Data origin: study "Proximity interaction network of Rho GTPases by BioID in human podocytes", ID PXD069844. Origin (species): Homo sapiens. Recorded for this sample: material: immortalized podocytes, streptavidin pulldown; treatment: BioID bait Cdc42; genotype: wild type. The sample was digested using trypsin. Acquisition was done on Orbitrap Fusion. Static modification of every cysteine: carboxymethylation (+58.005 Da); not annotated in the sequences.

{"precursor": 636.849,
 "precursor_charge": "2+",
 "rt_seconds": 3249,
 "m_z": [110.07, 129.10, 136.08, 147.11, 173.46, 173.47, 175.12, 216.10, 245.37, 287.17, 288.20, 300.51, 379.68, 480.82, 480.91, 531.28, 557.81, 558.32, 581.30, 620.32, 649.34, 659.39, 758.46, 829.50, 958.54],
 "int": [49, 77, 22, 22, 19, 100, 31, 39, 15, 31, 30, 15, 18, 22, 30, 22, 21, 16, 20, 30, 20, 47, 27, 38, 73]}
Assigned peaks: [(175.12, "y1 +R"), (288.20, "y2 +L"), (531.28, "y4 +NE"), (659.39, "y5 +K"), (758.46, "y6 +V"), (829.50, "y7 +A"), (958.54, "y8 +E"), (557.81, "y10^2 +GV"), (216.10, "b3 +TGG")]
Sequences that fit: {"TGGVEAVKNELR": "secure, 99%"}
Monoisotopic mass: 1271.6834 Da; Explained intensity: 39%; Measured neutral mass: 1271.683 Da